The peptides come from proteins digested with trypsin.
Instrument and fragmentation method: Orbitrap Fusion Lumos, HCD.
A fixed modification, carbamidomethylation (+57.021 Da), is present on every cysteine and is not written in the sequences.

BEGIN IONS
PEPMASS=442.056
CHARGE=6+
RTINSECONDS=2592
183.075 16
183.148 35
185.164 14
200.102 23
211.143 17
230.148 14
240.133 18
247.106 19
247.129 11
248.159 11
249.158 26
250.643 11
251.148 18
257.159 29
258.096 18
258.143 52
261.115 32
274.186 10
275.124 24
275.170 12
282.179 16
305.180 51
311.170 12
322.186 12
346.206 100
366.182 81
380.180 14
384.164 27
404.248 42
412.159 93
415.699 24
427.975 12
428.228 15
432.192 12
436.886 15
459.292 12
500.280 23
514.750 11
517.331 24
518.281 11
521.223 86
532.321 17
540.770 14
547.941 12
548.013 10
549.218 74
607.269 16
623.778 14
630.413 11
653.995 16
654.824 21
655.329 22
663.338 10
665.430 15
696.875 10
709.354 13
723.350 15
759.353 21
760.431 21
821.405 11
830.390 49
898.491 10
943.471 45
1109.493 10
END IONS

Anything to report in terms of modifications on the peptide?
Yes, the following: cyclisation to pyroglutamate on the N-terminus.

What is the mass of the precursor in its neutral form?
With 1.00728 as the proton mass, (m/z − 1.00728) × 6 = 2646.292 Da.

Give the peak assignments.
275.170 is y2 +QK | 346.206 is y3 +A | 459.292 is y4 +I | 230.148 is y4++ | 412.159 is b3 +(pyro)-QYH | 549.218 is b4 +H | 759.353 is b6 +PL | 380.180 is b6++ | 830.390 is b7 +A | 415.699 is b7++ | 943.471 is b8 +I | 540.770 is b9++ +H | 654.824 is b11++ +LD | 436.886 is b11+++ | 723.350 is b12++ +H | 257.159 is y2-H2O | 258.143 is y2-NH3 | 247.106 is a2 | 384.164 is a3 | 521.223 is a4 | 282.179 is internal PLA | 322.186 is internal AIH | 532.321 is internal PLAIH | 655.329 is b11++ M+1

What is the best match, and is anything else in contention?
(pyro)-QYHHPLAIHLDHHTKFDDIAQK, 99%

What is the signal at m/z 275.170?
For m/z 275.170, the assignment is y2: the last 2 residues (QK), charge 1+.